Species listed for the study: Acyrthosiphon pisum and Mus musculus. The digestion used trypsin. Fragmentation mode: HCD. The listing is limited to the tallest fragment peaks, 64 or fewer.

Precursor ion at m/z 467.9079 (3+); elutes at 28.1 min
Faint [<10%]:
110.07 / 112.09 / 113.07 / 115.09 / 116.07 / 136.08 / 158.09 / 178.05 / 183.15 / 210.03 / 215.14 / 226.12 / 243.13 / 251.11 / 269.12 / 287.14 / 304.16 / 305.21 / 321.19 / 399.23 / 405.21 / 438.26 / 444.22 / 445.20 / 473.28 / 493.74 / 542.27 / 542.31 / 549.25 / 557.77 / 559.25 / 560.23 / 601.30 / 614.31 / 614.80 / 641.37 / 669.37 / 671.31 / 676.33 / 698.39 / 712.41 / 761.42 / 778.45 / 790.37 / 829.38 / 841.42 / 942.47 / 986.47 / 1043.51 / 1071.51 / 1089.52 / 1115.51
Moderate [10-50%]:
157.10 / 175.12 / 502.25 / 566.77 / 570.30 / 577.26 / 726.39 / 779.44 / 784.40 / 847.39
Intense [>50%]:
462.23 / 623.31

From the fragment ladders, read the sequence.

Precursor record: m/z 467.9079 | charge 3+ | neutral mass 1400.702 Da.

y ladder from the C-terminus, baseline water + proton = 19.018:
y1 175.12: +156.10 = R
y2 304.16: +129.04 = E
y3 405.21: +101.05 = T
y4 462.23: +57.02 = G
y5 577.26: +115.03 = D
y6 676.33: +99.07 = V
y7 790.37: +114.04 = N
y8 847.39: +57.02 = G
The gap from the last y ion to the whole peptide (MH+) is 554.32, which corresponds to a gap, not read here

b series, reading in from the N-terminus, initial value a proton (1.007):
b(n) 157.10: +156.09 = maybe R, or G + V; order not shown
b(n) 726.39: +569.29 = a gap, not read here

From b 157.10, y 847.39 and the neutral mass: 398.23 = a gap, not read here

So far the sequence reads [156.09 Da][398.23 Da]GNVDGTER, with masses in place of the unread parts.

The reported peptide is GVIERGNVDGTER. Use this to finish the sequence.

The gap of 156.09 is GV, calculated 156.090.
The gap of 398.23 is IER, calculated 398.228.
Total: 1400.701 Da calculated, 1400.702 Da from the precursor.

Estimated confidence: 0.99
What each peak is:
  623.31 y11²⁺
  462.23 y4
  566.77 y10²⁺
  175.12 y1
  577.26 y5
  157.10 b2
  726.39 b7
  502.25 y9²⁺
  847.39 y8
  557.77 y10-H2O²⁺
  614.80 y11-NH3²⁺
  614.31 b12²⁺
  158.09 y1-NH3
  676.33 y6
  112.09 imm(R-NH3)
  986.47 y9-NH3
  1115.51 y10-NH3
  399.23 internal-IER
  215.14 internal-IE-CO
  698.39 a7
  493.74 y9-NH3²⁺
  287.14 y2-NH3
  304.16 y2
  243.13 internal-IE
  444.22 y4-H2O
  829.38 y8-H2O
  405.21 y3
  559.25 y5-H2O
  790.37 y7
  560.23 y5-NH3
  445.20 y4-NH3